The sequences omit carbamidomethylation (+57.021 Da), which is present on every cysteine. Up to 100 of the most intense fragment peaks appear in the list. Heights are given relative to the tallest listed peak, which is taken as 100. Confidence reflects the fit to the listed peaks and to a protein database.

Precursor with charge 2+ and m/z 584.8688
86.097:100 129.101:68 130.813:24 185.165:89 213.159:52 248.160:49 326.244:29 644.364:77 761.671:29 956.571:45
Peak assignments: y2 at 248.160; y6 at 644.364; y9 at 956.571; b2 at 213.159; b3 at 326.244; y1-18 at 129.101; a2 at 185.165; imm L/I at 86.097
Top candidate: VLLAKPAIDTK
Confidence: 90%
Molecular formula: C54H97N13O15 | Mass error: +0.3 ppm | Intensity explained: 91% | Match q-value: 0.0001 | Order not shown by the fragments: V1-L2, A4-K5, P6-D9, T10-K11

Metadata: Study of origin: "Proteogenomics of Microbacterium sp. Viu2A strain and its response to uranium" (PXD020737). The origin of the sample is Microbacterium sp. The proteins were cleaved with trypsin. Instrument used: Q Exactive HF.